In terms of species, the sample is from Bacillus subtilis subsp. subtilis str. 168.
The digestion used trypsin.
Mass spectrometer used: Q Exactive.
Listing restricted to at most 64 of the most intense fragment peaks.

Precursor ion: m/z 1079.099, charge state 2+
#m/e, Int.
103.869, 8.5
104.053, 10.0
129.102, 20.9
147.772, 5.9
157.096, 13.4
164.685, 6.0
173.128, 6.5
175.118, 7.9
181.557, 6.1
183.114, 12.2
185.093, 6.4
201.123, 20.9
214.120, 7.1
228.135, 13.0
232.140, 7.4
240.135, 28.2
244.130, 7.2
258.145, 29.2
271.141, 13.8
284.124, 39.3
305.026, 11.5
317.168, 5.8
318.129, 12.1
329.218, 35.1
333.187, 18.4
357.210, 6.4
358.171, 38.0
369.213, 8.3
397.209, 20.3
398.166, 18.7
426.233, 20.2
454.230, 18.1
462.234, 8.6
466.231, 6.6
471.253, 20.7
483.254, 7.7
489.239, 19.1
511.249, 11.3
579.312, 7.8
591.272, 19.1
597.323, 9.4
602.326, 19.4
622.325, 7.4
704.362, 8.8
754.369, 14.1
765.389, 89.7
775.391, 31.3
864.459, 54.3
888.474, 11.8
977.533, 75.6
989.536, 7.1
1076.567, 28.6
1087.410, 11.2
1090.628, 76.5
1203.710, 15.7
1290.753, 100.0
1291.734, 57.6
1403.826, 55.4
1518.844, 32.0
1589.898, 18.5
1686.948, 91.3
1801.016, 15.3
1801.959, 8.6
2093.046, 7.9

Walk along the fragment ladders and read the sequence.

The precursor's neutral mass is 2156.183 Da, given m/z 1079.099 and charge 2+.

y ions: C-terminus first, starting mass water plus a proton (19.018):
y1 175.118: +156.100 = R
y2 232.140: +57.022 = G
y4 489.239: +257.099 = a mass that would fit A + W, or E + Q
y5 602.326: +113.087 = L/I
y6 765.389: +163.063 = Y
y7 864.459: +99.070 = V
y8 977.533: +113.074 = L/I
y9 1090.628: +113.095 = L/I
y10 1203.710: +113.082 = L/I
y11 1290.753: +87.043 = S
y12 1403.826: +113.073 = L/I
y13 1518.844: +115.018 = D
y14 1589.898: +71.054 = A
y15 1686.948: +97.050 = P
Intact peptide (MH+) less the final y ion: 470.24 = a gap, not read here

Start at 1.007 (a proton) and follow the b series from the N-terminus:
b2 201.123: +200.116 = a mass that would fit L/I + S, or T + V
b3 258.145: +57.022 = G
b4 357.210: +99.065 = V
b5 471.253: +114.043 = N
b ion 754.369: +283.116 = a mass that would fit P + W

From these steps alone: [200.116 Da]GVNPADLSLLLVYL[257.099 Da]GR. Each L may be isoleucine.

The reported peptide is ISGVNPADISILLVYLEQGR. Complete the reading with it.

- IS: calculated 200.116, observed 200.116
- EQ: calculated 257.101, observed 257.099
The whole peptide comes to 2156.184 Da, against 2156.183 measured.

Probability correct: 0.99
Explained peaks: 175.12 (y1), 232.14 (y2), 489.24 (y4), 602.33 (y5), 765.39 (y6), 864.46 (y7), 977.53 (y8), 1090.63 (y9), 1203.71 (y10), 1290.75 (y11), 1403.83 (y12), 1518.84 (y13), 1589.90 (y14), 1686.95 (y15), 1801.02 (y16), 201.12 (b2), 258.15 (b3), 357.21 (b4), 471.25 (b5), 754.37 (b8), 183.11 (b2-H2O), 240.14 (b3-H2O), 454.23 (b5-NH3), 622.33 (b7-NH3), 173.13 (a2), 329.22 (a4), 129.10 (int(GV-CO)), 157.10 (int(GV)), 214.12 (int(VN)), 244.13 (int(SGV)), 271.14 (int(GVN)), 284.12 (int(PAD)), 358.17 (int(SGVN)), 397.21 (int(PADI)), 398.17 (int(NPAD)), 597.32 (int(PADISI))